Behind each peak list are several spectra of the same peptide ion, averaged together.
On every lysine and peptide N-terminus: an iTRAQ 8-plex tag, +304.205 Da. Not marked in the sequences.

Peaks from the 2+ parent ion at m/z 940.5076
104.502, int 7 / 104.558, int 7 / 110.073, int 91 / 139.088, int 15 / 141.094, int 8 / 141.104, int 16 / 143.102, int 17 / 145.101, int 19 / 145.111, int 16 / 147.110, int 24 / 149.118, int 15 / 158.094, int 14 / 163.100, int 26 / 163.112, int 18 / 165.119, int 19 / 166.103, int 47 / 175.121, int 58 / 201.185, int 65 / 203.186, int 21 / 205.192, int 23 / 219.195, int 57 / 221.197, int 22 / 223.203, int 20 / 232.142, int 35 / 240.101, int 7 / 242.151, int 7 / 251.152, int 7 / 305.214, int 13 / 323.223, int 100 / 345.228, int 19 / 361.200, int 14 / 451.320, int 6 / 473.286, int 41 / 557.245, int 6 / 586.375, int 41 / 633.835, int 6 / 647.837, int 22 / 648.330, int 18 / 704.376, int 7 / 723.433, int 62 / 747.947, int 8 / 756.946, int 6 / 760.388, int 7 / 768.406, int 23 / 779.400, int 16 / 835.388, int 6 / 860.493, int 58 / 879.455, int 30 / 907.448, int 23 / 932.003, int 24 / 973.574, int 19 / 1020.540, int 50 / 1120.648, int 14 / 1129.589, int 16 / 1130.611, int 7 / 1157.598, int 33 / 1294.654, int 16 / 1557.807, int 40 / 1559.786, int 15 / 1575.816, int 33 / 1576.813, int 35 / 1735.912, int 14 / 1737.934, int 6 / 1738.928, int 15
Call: Q[-17.0265]QESFIHHIQIGR
Confidence in the match: confident
PTMs: cyclisation to pyroglutamate on Q1
Backbone bonds with an ion: 9 of 12
Organism: Escherichia coli
Order taken from the database: Q1-S4
Peaks accounted for: 110.073 is Imm-H, 723.433 is y6, 175.121 is y1, 860.493 is y7, 1020.540 is b6, 473.286 is y4, 586.375 is y5, 232.142 is y2, 1157.598 is b7, 879.455 is a5, 932.003 is precursor-17^2, 768.406 is b10^2, 907.448 is b5, 647.837 is b8^2, 973.574 is y8, 345.228 is y3, 648.330 is b8^2 iso1, 1294.654 is b8, 158.094 is y1-17, 1120.648 is y9, 305.214 is intact tag, 251.152 is int(IH), 704.376 is b9^2, 760.388 is b4, 242.151 is int(IQ)

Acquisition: The biological source of the sample is Escherichia coli. Ions fragmented via HCD.